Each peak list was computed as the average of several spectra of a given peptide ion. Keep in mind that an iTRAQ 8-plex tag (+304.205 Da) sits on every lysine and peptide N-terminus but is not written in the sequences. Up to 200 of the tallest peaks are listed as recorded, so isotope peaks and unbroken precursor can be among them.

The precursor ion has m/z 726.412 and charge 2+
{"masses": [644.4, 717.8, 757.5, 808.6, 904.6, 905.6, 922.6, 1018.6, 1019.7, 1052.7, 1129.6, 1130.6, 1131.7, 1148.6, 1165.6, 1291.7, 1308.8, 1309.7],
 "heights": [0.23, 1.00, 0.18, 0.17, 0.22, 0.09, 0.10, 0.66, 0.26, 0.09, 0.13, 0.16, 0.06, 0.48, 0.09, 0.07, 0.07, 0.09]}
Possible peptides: {"ENFINELIR": 0.99}
Cleavages seen: 5 of 8 | Source protein: Large ribosomal subunit protein uL30y (RPL7B, P60040) | Stretches of unproven order: E6-R9
Peaks accounted for:
y5	644.4
parent-H2O^2+	717.8
y6	757.5
b4	808.6
y7	904.6
y7 M+1	905.6
b5	922.6
y8	1018.6
y8 M+1	1019.7

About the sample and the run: This one is from Arabidopsis thaliana. Fragmentation method: CID. Low-resolution MS/MS; allow 0.5 m/z on fragment masses.